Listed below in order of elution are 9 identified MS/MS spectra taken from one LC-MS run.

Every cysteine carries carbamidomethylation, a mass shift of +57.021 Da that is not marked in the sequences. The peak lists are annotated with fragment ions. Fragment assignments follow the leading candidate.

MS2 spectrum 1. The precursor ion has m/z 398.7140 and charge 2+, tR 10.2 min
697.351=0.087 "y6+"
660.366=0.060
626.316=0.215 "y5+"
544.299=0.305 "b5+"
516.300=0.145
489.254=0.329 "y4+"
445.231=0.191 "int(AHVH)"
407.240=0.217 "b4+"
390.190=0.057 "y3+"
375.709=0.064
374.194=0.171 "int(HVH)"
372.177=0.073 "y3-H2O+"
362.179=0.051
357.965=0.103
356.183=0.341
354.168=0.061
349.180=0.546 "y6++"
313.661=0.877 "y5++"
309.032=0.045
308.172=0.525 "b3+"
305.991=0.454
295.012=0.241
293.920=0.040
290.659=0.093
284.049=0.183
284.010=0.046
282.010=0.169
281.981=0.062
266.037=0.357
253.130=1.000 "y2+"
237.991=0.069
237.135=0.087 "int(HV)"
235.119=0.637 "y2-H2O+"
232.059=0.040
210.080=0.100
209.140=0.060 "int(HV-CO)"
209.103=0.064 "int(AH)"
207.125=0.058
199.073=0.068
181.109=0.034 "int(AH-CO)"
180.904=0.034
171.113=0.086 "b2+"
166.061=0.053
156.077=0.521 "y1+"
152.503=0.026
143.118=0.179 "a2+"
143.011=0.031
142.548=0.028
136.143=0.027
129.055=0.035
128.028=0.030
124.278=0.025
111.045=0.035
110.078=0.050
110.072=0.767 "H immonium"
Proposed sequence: VAHVHPH
How sure: high, 99%

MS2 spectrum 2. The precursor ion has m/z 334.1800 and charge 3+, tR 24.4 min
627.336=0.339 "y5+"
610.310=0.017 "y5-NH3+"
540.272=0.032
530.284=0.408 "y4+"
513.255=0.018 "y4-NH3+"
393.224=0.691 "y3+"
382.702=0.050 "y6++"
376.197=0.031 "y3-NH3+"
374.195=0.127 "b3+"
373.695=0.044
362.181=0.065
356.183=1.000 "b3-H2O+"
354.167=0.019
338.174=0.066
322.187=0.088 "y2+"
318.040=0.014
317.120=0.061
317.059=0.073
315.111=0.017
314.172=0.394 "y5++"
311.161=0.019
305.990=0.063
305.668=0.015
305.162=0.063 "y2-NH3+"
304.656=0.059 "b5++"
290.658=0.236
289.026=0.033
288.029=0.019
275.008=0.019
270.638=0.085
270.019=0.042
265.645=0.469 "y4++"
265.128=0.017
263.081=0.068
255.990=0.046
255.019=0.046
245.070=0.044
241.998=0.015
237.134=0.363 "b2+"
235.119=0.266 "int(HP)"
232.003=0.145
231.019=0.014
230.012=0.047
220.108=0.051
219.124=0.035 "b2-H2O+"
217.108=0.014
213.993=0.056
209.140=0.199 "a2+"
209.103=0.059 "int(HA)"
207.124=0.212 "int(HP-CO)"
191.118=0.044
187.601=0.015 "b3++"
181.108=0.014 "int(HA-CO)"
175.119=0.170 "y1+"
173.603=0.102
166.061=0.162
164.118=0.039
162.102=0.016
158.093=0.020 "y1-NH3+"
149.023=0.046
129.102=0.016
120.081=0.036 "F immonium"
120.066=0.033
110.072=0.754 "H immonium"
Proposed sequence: HVHPHAFR
How sure: high, 99%

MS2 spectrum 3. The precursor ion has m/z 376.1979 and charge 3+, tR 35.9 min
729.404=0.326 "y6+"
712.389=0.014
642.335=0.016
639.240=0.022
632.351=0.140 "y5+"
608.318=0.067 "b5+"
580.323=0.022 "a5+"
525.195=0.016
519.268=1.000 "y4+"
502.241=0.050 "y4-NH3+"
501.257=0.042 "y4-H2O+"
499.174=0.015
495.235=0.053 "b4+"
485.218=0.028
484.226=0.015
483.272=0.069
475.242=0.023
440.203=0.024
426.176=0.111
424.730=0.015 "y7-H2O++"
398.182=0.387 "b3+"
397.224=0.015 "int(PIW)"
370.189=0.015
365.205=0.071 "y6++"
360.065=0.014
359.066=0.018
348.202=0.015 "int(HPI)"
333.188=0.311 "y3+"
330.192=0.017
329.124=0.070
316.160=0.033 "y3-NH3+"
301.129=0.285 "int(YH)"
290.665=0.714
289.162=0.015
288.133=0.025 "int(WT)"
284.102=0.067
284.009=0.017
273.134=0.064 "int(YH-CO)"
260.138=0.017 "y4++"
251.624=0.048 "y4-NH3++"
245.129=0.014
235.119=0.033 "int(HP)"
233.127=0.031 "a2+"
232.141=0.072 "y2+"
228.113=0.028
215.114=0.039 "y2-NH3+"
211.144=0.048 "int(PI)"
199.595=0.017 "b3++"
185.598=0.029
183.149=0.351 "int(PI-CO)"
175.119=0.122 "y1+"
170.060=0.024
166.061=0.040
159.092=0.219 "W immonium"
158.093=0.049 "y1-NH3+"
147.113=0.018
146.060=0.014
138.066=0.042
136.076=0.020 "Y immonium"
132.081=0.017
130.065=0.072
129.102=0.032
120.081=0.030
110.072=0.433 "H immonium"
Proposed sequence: PYHPIWTGR
How sure: high, 99%

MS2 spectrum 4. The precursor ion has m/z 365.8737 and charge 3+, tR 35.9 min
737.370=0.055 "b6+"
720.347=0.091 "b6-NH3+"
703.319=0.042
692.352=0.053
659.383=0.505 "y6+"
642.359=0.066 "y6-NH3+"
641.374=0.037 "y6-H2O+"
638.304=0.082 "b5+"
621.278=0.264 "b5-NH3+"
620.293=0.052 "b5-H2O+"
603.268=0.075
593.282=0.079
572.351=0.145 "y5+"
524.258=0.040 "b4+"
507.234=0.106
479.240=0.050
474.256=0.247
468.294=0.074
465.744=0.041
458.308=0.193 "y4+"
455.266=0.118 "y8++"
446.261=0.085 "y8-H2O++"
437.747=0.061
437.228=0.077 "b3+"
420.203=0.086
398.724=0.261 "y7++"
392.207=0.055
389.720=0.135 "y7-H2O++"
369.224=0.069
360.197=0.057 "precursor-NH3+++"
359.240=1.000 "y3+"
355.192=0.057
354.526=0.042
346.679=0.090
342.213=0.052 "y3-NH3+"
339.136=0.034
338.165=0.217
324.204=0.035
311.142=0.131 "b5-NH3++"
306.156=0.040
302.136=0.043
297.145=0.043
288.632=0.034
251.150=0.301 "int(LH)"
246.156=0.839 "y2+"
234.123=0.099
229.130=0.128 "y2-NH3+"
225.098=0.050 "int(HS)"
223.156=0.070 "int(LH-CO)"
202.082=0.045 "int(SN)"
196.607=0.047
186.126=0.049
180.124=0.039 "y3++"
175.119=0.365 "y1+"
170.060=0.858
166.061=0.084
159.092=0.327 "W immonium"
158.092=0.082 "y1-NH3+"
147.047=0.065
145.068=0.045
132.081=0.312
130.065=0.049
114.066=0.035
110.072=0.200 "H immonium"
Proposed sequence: WLHSNVLAR
How sure: high, 99%

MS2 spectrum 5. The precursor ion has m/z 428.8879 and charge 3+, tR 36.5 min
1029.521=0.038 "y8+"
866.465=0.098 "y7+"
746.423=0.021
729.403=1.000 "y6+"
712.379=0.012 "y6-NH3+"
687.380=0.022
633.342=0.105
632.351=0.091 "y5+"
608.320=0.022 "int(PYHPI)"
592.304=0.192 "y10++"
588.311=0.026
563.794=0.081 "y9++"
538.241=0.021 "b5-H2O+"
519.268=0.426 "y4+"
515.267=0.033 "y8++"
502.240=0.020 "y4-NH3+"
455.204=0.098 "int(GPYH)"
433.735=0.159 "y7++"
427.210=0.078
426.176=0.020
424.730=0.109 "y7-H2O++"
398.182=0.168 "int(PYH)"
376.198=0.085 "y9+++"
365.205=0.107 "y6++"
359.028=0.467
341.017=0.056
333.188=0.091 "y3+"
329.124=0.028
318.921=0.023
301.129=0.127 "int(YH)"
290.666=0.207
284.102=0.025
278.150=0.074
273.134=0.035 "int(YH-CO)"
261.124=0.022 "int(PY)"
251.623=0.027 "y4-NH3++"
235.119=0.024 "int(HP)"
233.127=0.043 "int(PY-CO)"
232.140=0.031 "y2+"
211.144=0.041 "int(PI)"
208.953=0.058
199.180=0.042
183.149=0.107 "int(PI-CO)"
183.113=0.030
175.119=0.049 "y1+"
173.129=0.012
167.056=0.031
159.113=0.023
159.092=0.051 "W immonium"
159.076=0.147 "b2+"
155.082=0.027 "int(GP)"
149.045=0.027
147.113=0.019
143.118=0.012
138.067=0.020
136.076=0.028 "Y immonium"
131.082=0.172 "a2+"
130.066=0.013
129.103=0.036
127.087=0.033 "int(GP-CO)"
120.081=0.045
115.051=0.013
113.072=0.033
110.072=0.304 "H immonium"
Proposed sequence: TGPYHPIWTGR
How sure: high, 99%

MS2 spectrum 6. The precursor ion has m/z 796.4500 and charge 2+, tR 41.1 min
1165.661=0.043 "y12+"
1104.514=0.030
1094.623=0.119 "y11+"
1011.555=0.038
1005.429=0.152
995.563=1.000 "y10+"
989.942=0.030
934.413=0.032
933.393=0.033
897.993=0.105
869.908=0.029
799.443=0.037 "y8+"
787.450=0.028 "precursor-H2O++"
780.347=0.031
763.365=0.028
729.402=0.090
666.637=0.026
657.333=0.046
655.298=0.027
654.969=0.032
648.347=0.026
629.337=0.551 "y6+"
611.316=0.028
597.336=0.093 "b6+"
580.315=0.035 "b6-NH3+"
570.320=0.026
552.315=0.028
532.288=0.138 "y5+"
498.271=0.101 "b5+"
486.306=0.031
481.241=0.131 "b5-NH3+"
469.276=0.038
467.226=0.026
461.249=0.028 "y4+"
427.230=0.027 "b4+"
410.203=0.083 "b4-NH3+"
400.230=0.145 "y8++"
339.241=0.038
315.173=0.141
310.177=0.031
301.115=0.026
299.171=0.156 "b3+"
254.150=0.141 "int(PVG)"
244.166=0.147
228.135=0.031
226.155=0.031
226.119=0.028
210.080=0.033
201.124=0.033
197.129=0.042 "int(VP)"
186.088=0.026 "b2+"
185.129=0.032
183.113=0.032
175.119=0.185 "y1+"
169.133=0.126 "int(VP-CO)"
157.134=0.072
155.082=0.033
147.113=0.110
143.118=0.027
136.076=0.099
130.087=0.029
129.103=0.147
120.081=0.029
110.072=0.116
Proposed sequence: QGLQAVPVGIPAASQR
How sure: high, 99%

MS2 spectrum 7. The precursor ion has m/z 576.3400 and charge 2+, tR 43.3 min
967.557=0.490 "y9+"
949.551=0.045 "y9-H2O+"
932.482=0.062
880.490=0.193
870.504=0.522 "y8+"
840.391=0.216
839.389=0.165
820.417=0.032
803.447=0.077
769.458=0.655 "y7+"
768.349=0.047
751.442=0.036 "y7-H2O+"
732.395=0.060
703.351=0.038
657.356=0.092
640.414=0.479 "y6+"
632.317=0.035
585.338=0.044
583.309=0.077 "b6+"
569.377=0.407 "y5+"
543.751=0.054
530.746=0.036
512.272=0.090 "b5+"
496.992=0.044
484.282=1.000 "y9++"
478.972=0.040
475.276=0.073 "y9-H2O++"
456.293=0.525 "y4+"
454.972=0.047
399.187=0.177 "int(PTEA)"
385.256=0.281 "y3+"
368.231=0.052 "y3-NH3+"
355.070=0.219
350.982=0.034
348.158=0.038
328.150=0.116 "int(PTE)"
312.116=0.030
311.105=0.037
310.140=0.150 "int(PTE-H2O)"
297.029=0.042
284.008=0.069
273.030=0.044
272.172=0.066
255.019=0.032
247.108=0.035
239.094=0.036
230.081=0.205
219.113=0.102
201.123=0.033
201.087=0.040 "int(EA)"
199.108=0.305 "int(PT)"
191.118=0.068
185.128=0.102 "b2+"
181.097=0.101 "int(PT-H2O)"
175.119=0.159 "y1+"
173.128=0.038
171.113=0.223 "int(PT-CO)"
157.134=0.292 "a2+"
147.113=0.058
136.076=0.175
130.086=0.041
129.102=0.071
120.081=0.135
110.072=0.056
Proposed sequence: ALPTEALAPLR
How sure: high, 99%

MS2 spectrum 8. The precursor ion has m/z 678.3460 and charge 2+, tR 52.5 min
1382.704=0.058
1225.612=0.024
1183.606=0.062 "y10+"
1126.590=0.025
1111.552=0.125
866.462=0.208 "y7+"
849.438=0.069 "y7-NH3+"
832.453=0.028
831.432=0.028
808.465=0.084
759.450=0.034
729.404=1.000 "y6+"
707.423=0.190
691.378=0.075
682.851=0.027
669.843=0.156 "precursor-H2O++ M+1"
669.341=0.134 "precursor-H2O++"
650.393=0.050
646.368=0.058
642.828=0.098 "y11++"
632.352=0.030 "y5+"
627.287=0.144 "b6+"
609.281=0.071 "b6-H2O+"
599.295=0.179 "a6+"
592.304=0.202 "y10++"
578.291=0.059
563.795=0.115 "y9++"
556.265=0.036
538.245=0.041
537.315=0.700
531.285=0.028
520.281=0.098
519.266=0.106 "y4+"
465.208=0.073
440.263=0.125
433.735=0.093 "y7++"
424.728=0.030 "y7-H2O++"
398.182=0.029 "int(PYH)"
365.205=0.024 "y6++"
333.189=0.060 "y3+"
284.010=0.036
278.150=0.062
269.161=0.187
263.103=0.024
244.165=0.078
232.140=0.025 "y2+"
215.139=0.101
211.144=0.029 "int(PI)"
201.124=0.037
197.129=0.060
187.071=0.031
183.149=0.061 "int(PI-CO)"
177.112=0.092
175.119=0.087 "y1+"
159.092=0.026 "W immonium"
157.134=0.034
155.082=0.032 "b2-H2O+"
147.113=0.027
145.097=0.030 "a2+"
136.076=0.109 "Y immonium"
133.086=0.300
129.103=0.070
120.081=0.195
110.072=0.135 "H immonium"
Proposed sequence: ATGPYHPIWTGR
How sure: high, 99%

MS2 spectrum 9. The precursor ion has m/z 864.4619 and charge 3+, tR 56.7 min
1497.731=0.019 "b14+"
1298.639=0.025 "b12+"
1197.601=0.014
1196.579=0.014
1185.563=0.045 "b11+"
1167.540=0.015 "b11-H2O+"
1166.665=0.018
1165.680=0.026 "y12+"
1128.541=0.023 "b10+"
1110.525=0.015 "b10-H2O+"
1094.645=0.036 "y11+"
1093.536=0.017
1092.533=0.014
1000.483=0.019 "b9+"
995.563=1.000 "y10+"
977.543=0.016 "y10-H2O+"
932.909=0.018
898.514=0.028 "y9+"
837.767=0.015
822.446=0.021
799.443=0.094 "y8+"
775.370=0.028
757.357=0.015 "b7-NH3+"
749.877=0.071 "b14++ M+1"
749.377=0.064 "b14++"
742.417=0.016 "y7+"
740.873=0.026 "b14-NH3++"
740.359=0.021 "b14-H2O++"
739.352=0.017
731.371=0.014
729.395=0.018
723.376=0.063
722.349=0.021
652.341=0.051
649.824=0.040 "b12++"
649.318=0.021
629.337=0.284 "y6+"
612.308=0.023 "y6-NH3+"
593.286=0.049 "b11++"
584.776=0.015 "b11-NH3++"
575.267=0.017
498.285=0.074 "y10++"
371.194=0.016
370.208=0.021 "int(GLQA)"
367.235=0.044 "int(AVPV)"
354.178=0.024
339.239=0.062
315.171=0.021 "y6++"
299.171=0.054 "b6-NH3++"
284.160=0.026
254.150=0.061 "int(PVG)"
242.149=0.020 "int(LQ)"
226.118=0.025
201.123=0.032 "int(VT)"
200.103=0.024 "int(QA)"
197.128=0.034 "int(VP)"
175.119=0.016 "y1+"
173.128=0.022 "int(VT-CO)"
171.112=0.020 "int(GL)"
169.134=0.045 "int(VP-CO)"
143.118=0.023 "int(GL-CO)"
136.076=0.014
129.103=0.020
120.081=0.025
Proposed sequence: PKVTTSCPQ(+0.98)QGLQAVPVGIPAASQR
How sure: fairly high, 85%
Other candidates: PKVTTSCPQQ(+0.98)GLQAVPVGIPAASQR (very low, 10%)
The peaks do not settle the modification site.

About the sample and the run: The sample analysed here came from Homo sapiens. Peptide fragmentation: HCD.